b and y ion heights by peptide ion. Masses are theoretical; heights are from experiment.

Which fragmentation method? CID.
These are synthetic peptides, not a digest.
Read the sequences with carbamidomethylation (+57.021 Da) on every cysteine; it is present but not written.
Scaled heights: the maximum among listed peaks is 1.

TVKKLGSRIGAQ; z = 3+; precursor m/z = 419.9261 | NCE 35
1. 147.08 : 0.15 [y1]
2. 201.12 : 0.13 [b2]
3. 285.70 : 0.06 [b5++]
4. 316.18 : 0.02 [y6++]
5. 357.73 : 0.02 [b7++]
6. 388.22 : 0.06 [y4]
7. 435.78 : 0.04 [b8++]
8. 457.31 : 0.06 [b4]
9. 465.28 : 0.11 [y9++]
10. 492.32 : 0.04 [b9++]
11. 520.83 : 0.47 [b10++]
12. 529.33 : 1.00 [y10++]
13. 544.32 : 0.15 [y5]
14. 556.35 : 0.81 [b11++]
15. 570.40 : 0.06 [b5]
16. 578.86 : 0.19 [y11++]
17. 627.42 : 0.04 [b6]
18. 688.37 : 0.06 [y7]
19. 801.46 : 0.06 [y8]

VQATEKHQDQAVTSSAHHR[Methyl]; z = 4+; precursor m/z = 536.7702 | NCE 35
1. 189.13 : 0.01 [y1]
2. 228.13 : 0.07 [b2]
3. 299.17 : 0.02 [b3]
4. 326.19 : 0.02 [y2]
5. 354.68 : 0.01 [y6++]
6. 405.20 : 0.02 [y7++]
7. 450.89 : 0.01 [y12+++]
8. 454.74 : 0.02 [y8++]
9. 461.74 : 0.02 [b8++]
10. 463.25 : 0.03 [y3]
11. 490.26 : 0.02 [y9++]
12. 496.57 : 0.05 [y13+++]
13. 508.59 : 0.02 [b14+++]
14. 519.25 : 0.05 [b9++]
15. 529.26 : 0.01 [b5]
16. 554.29 : 0.02 [y10++]
17. 582.29 : 0.02 [y15+++]
18. 611.80 : 0.03 [y11++]
19. 615.97 : 0.14 [y16+++]
20. 618.80 : 0.02 [b11++]
21. 621.32 : 0.02 [y5]
22. 639.65 : 1.00 [y17+++]
23. 652.65 : 0.02 [b18+++]
24. 668.34 : 0.01 [b12++]
25. 675.83 : 0.05 [y12++]
26. 682.34 : 0.08 [y18+++]
27. 708.35 : 0.02 [y6]
28. 718.86 : 0.02 [b13++]
29. 744.36 : 0.03 [y13++]
30. 809.40 : 0.03 [y7]

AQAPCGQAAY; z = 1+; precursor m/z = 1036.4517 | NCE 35
1. 528.22 : 0.02 [b5]
2. 585.24 : 0.15 [b6]
3. 669.27 : 0.01 [y6]
4. 713.30 : 0.16 [b7]
5. 766.32 : 1.00 [y7]
6. 784.34 : 0.30 [b8]
7. 837.36 : 0.56 [y8]
8. 855.38 : 0.67 [b9]

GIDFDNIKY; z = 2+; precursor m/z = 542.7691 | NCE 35
1. 171.11 : 0.11 [b2]
2. 182.08 : 0.22 [y1]
3. 269.16 : 0.01 [y4++]
4. 286.14 : 0.15 [b3]
5. 310.18 : 0.44 [y2]
6. 326.67 : 0.13 [y5++]
7. 400.20 : 0.02 [y6++]
8. 423.26 : 0.07 [y3]
9. 433.21 : 0.11 [b4]
10. 452.23 : 0.13 [b8++]
11. 457.72 : 0.15 [y7++]
12. 514.26 : 0.20 [y8++]
13. 537.30 : 0.05 [y4]
14. 548.24 : 0.02 [b5]
15. 652.33 : 0.36 [y5]
16. 662.28 : 0.04 [b6]
17. 775.36 : 0.50 [b7]
18. 799.40 : 0.31 [y6]
19. 903.46 : 0.77 [b8]
20. 914.43 : 1.00 [y7]

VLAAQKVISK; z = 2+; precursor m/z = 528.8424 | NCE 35
1. 213.16 : 0.29 [b2]
2. 234.14 : 0.11 [y2]
3. 284.20 : 0.11 [b3]
4. 287.70 : 0.02 [y5++]
5. 306.20 : 0.01 [b6++]
6. 347.23 : 0.11 [y3]
7. 351.73 : 0.02 [y6++]
8. 355.23 : 0.06 [b4]
9. 355.73 : 0.02 [b7++]
10. 387.25 : 0.05 [y7++]
11. 412.27 : 0.06 [b8++]
12. 422.77 : 1.00 [y8++]
13. 446.30 : 0.13 [y4]
14. 455.79 : 0.06 [b9++]
15. 479.31 : 0.46 [y9++]
16. 483.29 : 0.10 [b5]
17. 574.39 : 0.11 [y5]
18. 611.39 : 0.09 [b6]
19. 702.45 : 0.15 [y6]
20. 710.46 : 0.11 [b7]
21. 773.49 : 0.21 [y7]
22. 823.54 : 0.17 [b8]
23. 844.53 : 0.74 [y8]
24. 910.57 : 0.19 [b9]
25. 957.61 : 0.02 [y9]

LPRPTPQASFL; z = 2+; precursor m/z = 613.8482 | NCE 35
1. 279.17 : 0.16 [y2]
2. 366.20 : 0.05 [y3]
3. 367.25 : 0.09 [b3]
4. 395.73 : 0.02 [b7++]
5. 431.25 : 0.06 [b8++]
6. 437.24 : 0.02 [y4]
7. 474.77 : 0.19 [b9++]
8. 548.30 : 1.00 [b10++]
9. 557.31 : 0.08 [y10++]
10. 565.35 : 0.16 [b5]
11. 662.40 : 0.14 [b6]
12. 790.46 : 0.12 [b7]
13. 860.45 : 0.09 [y8]
14. 861.49 : 0.25 [b8]
15. 948.53 : 0.31 [b9]
16. 1095.59 : 0.03 [b10]

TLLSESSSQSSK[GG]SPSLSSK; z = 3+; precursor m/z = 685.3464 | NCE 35
1. 215.14 : 0.08 [b2]
2. 321.18 : 0.01 [y3]
3. 328.22 : 0.04 [b3]
4. 415.26 : 0.02 [b4]
5. 474.26 : 0.03 [y8++]
6. 517.78 : 0.05 [y9++]
7. 544.30 : 0.02 [b5]
8. 561.29 : 0.06 [y10++]
9. 618.35 : 0.10 [y6]
10. 625.32 : 0.01 [y11++]
11. 631.33 : 0.02 [b6]
12. 668.84 : 0.04 [y12++]
13. 675.33 : 0.04 [b12++]
14. 705.38 : 0.08 [y7]
15. 712.35 : 0.07 [y13++]
16. 718.36 : 0.02 [b7]
17. 755.87 : 0.14 [y14++]
18. 820.39 : 0.17 [y15++]
19. 863.91 : 0.87 [y16++]
20. 920.45 : 1.00 [y17++]
21. 933.45 : 0.01 [b9]
22. 976.99 : 0.01 [y18++]

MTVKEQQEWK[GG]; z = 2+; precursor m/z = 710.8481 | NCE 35
1. 233.10 : 0.03 [b2]
2. 261.16 : 0.71 [y1]
3. 332.16 : 0.03 [b3]
4. 447.24 : 0.97 [y2]
5. 460.26 : 0.08 [b4]
6. 487.73 : 0.02 [b8++]
7. 545.27 : 0.05 [y7++]
8. 576.28 : 0.16 [y3]
9. 580.77 : 0.02 [b9++]
10. 589.30 : 0.18 [b5]
11. 594.80 : 0.26 [y8++]
12. 645.33 : 0.20 [y9++]
13. 717.36 : 0.08 [b6]
14. 832.39 : 0.05 [y5]
15. 845.42 : 0.42 [b7]
16. 961.44 : 0.25 [y6]
17. 974.46 : 0.75 [b8]
18. 1089.53 : 0.22 [y7]
19. 1160.54 : 1.00 [b9]
20. 1188.60 : 0.08 [y8]
21. 1289.65 : 0.02 [y9]

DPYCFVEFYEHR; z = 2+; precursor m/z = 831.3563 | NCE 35
1. 312.18 : 0.04 [y2]
2. 376.15 : 0.03 [b3]
3. 441.22 : 0.04 [y3]
4. 536.18 : 0.03 [b4]
5. 604.28 : 0.08 [y4]
6. 643.78 : 0.05 [y9++]
7. 683.25 : 0.05 [b5]
8. 725.32 : 0.16 [y10++]
9. 751.35 : 0.15 [y5]
10. 773.84 : 1.00 [y11++]
11. 782.32 : 0.09 [b6]
12. 880.39 : 0.20 [y6]
13. 911.36 : 0.06 [b7]
14. 979.46 : 0.14 [y7]
15. 1058.43 : 0.04 [b8]
16. 1126.53 : 0.12 [y8]
17. 1221.49 : 0.02 [b9]
18. 1286.56 : 0.09 [y9]
19. 1350.53 : 0.02 [b10]
20. 1449.63 : 0.01 [y10]
21. 1487.59 : 0.02 [b11]

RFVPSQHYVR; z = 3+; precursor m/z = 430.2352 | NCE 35
1. 175.12 : 0.14 [y1]
2. 250.65 : 0.07 [b4++]
3. 274.19 : 0.24 [y2]
4. 287.66 : 0.74 [y4++]
5. 294.17 : 0.20 [b5++]
6. 304.18 : 0.04 [b2]
7. 395.20 : 0.04 [y6++]
8. 403.25 : 0.92 [b3]
9. 437.25 : 0.96 [y3]
10. 443.73 : 0.12 [y7++]
11. 493.26 : 0.03 [y8++]
12. 500.30 : 0.03 [b4]
13. 508.26 : 0.11 [b8++]
14. 557.79 : 0.09 [b9++]
15. 566.80 : 0.05 [y9++]
16. 574.31 : 1.00 [y4]
17. 587.33 : 0.26 [b5]
18. 702.37 : 0.09 [y5]
19. 715.39 : 0.65 [b6]
20. 789.40 : 0.05 [y6]
21. 852.45 : 0.01 [b7]
22. 886.45 : 0.05 [y7]

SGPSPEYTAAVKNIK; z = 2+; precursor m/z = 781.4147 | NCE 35
1. 242.11 : 0.02 [b3]
2. 260.20 : 0.02 [y2]
3. 329.15 : 0.05 [b4]
4. 374.24 : 0.13 [y3]
5. 426.20 : 0.01 [b5]
6. 502.33 : 0.24 [y4]
7. 504.30 : 0.02 [y9++]
8. 555.24 : 0.06 [b6]
9. 568.82 : 0.02 [y10++]
10. 601.40 : 0.18 [y5]
11. 617.35 : 0.92 [y11++]
12. 651.82 : 0.03 [b13++]
13. 660.86 : 0.05 [y12++]
14. 672.44 : 0.20 [y6]
15. 708.36 : 0.09 [b14++]
16. 709.39 : 0.80 [y13++]
17. 718.30 : 0.11 [b7]
18. 737.90 : 0.18 [y14++]
19. 743.48 : 0.26 [y7]
20. 819.35 : 0.03 [b8]
21. 844.53 : 0.30 [y8]
22. 890.39 : 0.06 [b9]
23. 961.43 : 0.05 [b10]
24. 1007.59 : 0.31 [y9]
25. 1060.49 : 0.18 [b11]
26. 1136.63 : 0.09 [y10]
27. 1188.59 : 0.05 [b12]
28. 1233.68 : 1.00 [y11]
29. 1302.63 : 0.06 [b13]
30. 1320.72 : 0.11 [y12]
31. 1415.72 : 0.13 [b14]

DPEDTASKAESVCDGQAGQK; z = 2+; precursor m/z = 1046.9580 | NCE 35
1. 342.13 : 0.01 [b3]
2. 403.23 : 0.02 [y4]
3. 588.31 : 0.13 [y6]
4. 629.24 : 0.02 [b6]
5. 703.34 : 0.02 [y7]
6. 716.27 : 0.02 [b7]
7. 818.88 : 0.09 [y16++]
8. 844.37 : 0.01 [b8]
9. 863.37 : 0.07 [y8]
10. 876.40 : 0.06 [y17++]
11. 915.41 : 0.03 [b9]
12. 940.92 : 0.03 [y18++]
13. 962.44 : 0.03 [y9]
14. 989.44 : 1.00 [y19++]
15. 1049.47 : 0.01 [y10]
16. 1178.51 : 0.06 [y11]
17. 1230.55 : 0.03 [b12]
18. 1249.55 : 0.12 [y12]
19. 1377.64 : 0.03 [y13]
20. 1390.58 : 0.05 [b13]
21. 1464.67 : 0.04 [y14]
22. 1505.61 : 0.08 [b14]